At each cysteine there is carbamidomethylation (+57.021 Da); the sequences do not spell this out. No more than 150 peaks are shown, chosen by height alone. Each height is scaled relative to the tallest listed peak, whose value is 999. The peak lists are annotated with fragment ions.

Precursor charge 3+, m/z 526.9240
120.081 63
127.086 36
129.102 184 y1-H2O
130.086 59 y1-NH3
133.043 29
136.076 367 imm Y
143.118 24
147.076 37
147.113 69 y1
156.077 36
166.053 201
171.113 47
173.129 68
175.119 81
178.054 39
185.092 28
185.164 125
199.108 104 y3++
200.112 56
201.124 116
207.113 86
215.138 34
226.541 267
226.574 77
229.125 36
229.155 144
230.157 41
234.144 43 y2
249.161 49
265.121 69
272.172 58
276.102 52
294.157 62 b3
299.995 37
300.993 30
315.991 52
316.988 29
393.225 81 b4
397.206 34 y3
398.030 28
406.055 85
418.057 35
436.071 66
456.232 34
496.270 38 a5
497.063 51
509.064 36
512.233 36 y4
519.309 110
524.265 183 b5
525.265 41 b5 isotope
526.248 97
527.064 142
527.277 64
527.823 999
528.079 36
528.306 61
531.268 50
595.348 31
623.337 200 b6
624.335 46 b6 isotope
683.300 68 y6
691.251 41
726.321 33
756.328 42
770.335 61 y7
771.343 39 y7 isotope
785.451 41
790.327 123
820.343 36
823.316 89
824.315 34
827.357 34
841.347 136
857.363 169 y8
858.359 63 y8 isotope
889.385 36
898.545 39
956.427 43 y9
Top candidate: HGVVMVVSSGNDYSK (confidence 0.99)
Theoretical neutral mass: 1577.7508 Da
Mass error: -0.4 ppm
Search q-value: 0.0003

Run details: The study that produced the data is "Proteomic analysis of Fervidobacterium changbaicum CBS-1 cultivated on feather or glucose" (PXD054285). The specimen is from Fervidobacterium changbaicum. Recorded for this sample: strain: CBS-1; genome: CP026721. The proteins had been digested by trypsin. The experiment used Orbitrap Exploris 480 as its mass spectrometer.